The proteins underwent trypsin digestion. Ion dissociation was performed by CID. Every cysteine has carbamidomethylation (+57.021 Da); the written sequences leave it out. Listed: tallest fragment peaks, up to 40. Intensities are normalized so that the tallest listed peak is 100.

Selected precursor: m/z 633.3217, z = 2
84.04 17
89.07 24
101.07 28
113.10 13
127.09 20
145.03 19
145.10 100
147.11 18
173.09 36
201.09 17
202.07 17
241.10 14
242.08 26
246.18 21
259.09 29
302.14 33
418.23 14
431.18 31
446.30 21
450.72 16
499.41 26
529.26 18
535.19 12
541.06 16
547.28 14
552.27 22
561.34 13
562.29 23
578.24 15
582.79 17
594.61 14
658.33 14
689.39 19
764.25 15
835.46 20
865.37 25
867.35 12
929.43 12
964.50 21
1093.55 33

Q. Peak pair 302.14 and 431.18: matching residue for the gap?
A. The residue mass of glutamate (E) is 129.04, which matches the gap of 129.04.

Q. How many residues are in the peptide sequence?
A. A total of 11 residues.

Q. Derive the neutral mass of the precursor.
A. 1264.629 Da [(m/z − 1.00728) × 2].

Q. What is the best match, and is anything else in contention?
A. TAEEFQNTVVK, 99%

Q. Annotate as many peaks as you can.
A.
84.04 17 ?
89.07 24 ?
101.07 28 ?
113.10 13 ?
127.09 20 ?
145.03 19 ?
145.10 100 a2
147.11 18 y1
173.09 36 b2
201.09 17 int AE
202.07 17 ?
241.10 14 ?
242.08 26 ?
246.18 21 y2
259.09 29 int EE
302.14 33 b3
418.23 14 y7(2+)
431.18 31 b4
446.30 21 y4
450.72 16 ?
499.41 26 ?
529.26 18 ?
535.19 12 ?
541.06 16 ?
547.28 14 y9(2+)
552.27 22 ?
561.34 13 ?
562.29 23 ?
578.24 15 b5
582.79 17 y10(2+)
594.61 14 ?
658.33 14 ?
689.39 19 ?
764.25 15 ?
835.46 20 y7
865.37 25 ?
867.35 12 ?
929.43 12 ?
964.50 21 y8
1093.55 33 y9